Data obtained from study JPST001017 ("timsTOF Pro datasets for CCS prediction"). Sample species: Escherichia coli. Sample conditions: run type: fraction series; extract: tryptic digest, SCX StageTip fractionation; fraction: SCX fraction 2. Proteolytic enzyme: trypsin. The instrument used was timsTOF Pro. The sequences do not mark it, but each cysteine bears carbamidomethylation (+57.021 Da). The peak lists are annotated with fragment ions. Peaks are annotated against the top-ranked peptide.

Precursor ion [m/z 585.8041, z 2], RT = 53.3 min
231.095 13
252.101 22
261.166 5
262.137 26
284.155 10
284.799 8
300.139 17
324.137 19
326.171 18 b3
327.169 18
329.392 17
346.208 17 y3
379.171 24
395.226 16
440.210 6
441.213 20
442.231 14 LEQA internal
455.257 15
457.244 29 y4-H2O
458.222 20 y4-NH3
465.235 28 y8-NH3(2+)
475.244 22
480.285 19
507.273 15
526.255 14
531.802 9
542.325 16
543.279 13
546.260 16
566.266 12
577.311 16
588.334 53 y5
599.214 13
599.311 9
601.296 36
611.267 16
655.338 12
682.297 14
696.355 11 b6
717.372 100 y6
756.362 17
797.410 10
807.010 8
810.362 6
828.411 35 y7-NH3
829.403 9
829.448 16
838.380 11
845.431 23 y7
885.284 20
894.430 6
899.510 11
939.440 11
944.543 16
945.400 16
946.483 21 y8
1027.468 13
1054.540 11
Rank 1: (pyro)-QITQELEQAK
Est. probability: 99%
Mods: cyclisation to pyroglutamate on the N-terminus | Calculated mass: 1169.5928 Da | Matched intensity: 36% | Cleavages seen: 6 of 9 | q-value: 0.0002 | Protein's organism: Escherichia coli | Measured neutral mass: 1169.594 Da